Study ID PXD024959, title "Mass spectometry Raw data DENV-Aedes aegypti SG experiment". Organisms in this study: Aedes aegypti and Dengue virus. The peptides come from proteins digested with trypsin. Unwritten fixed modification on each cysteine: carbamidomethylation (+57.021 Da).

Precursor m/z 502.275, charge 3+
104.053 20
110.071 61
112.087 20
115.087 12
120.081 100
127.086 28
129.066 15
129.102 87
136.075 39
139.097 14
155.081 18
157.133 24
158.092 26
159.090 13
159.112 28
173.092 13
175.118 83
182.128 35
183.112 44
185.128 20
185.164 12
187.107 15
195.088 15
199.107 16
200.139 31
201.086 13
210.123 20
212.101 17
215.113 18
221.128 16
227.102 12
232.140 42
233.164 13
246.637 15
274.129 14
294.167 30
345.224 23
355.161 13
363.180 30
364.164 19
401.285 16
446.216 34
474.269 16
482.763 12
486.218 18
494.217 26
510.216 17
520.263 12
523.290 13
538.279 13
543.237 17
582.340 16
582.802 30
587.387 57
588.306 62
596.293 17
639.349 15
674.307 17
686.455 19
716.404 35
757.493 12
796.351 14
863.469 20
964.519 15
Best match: QVIAETFKNELGR
Confidence: 99%
Chemical formula: C66H109N19O21 | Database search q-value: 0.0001 | Protein match: Annexin (AaeL_AAEL005417, A0A1S4FAS8) | Protein positions: 53-65 | Residues the ladder does not order: Q1-V2, A4-E5
Fragment matches:
m/z 112.09: R-NH3 immonium
m/z 120.08: F immonium
m/z 158.09: y1-NH3+
m/z 175.12: y1+
m/z 200.14: a2+
m/z 210.12: b2-H2O+
m/z 215.11: y2-NH3+
m/z 232.14: y2+
m/z 345.22: y3+
m/z 474.27: y4+
m/z 482.76: y8++
m/z 523.29: b5-H2O+
m/z 538.28: y9-H2O++
m/z 582.80: y10++
m/z 588.31: y5+
m/z 639.35: y11++
m/z 716.40: y6+
m/z 863.47: y7+
m/z 964.52: y8+